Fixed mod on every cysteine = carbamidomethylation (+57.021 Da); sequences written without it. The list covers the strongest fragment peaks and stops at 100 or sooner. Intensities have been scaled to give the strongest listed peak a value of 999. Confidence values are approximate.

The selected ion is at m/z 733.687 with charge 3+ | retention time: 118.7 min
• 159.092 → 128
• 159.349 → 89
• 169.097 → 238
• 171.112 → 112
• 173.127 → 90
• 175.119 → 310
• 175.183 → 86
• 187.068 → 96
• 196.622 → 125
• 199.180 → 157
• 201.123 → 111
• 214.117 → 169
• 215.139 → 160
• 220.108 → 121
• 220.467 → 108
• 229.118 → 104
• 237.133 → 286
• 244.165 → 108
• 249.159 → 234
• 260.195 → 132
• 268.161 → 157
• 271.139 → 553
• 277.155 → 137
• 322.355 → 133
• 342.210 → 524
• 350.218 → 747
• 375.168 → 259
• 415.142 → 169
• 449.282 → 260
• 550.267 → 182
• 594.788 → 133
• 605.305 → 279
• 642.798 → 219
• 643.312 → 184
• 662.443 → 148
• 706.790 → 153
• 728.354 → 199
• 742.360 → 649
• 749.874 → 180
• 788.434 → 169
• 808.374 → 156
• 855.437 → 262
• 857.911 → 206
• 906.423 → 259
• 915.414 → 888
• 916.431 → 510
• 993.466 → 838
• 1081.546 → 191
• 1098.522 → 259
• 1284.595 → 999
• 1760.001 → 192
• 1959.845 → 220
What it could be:
1. GGVGVDTDTIWNELHSSNAAR	99%
Formula: C92H143N29O34
Monoisotopic mass: 2198.0352 Da
Explained intensity: 48%
Bond coverage: 11 of 20
Protein match: Histone deacetylase 7 (HDAC7, Q8WUI4)
Protein positions: 619-639
Protein's organism: Homo sapiens
Neutral mass: 2198.039 Da
Stretches of unproven order: G1-V3, T7-D8, T9-I10, N12-E13, S16-A20
Fragment assignments:
1284.595 y11
915.414 y16^2
993.466 y18^2
742.360 y7
271.139 b4
175.119 y1
605.305 y6
855.437 y8
1098.522 y10
906.423 y16-H2O^2
642.798 y11^2
857.911 y15^2
749.874 y13^2
214.117 b3
215.139 int TI
159.092 W immonium

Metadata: Sample origin: Homo sapiens. Recorded for this sample: strain: K562; treatment: none (nuclear proteome); extract: nuclear extract, FASP digest; method: label-free, SAX fractionation; fraction: SAX pH 4. The fragmentation method was HCD.